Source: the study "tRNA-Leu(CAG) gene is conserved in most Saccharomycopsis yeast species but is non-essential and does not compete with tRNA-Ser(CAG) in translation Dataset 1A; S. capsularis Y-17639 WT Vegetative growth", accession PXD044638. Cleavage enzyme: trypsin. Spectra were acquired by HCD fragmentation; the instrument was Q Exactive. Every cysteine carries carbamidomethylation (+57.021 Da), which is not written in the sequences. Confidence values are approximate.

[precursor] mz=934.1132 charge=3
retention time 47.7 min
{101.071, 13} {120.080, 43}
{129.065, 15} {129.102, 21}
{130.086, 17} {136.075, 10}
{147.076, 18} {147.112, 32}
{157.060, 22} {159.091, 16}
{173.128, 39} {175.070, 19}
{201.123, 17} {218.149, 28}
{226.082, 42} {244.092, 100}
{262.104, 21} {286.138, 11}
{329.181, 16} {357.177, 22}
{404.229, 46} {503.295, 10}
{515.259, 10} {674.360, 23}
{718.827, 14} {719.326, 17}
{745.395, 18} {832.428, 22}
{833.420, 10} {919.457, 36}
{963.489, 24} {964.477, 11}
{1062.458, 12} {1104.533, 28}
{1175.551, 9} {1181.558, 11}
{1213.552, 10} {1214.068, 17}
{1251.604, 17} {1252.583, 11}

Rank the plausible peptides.
SSSIGDLFRPDNM(ox)IFGQSSAGNVWAK - 99%

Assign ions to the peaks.
244.092 (b3-H2O), 404.229 (y3), 120.080 (immonium F), 919.457 (y9), 147.112 (y1), 1104.533 (y11), 218.149 (y2), 963.489 (b9), 674.360 (y6), 832.428 (y8), 357.177 (b4-H2O), 157.060 (b2-H2O), 262.104 (b3), 129.102 (y1-H2O), 175.070 (b2), 147.076 (a2), 745.395 (y7), 719.326 (b13^2+ isotope), 130.086 (y1-NH3), 201.123 (y2-NH3), 1251.604 (y12), 159.091 (immonium W), 129.065 (internal AG), 718.827 (b13^2+), 101.071 (immonium Q), 286.138 (internal IGD), 515.259 (y10-H2O^2+), 503.295 (y4), 1175.551 (b11)

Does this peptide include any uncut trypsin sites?
Count: 0.